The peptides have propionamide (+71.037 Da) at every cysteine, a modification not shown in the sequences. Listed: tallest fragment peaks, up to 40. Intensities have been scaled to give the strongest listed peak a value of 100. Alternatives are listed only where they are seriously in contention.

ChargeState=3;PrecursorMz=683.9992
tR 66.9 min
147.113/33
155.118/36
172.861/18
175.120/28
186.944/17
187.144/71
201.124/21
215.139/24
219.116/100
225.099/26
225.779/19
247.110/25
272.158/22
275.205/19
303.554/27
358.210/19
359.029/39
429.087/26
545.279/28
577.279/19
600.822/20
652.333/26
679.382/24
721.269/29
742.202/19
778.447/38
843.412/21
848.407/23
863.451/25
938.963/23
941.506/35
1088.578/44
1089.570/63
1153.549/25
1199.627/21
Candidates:
  M(+15.99)VTEEDIQFYVQEFKK (99%)
Error: -0.4 ppm | Share of listed intensity explained: 37% | Species: Bos taurus
Marked peaks: 147.113 [y1]; 219.116 [a2]; 247.110 [b2]; 275.205 [y2]; 679.382 [y5]; 721.269 [b6]; 778.447 [y6]; 843.412 [y13-NH3++]; 941.506 [y7]; 1088.578 [y8]; 1199.627 [y9-NH3]

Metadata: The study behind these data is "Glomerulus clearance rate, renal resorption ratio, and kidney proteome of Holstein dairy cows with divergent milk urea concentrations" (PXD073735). The sample derives from Bos taurus. Protein cleavage by trypsin. The instrument in this experiment was Q Exactive HF.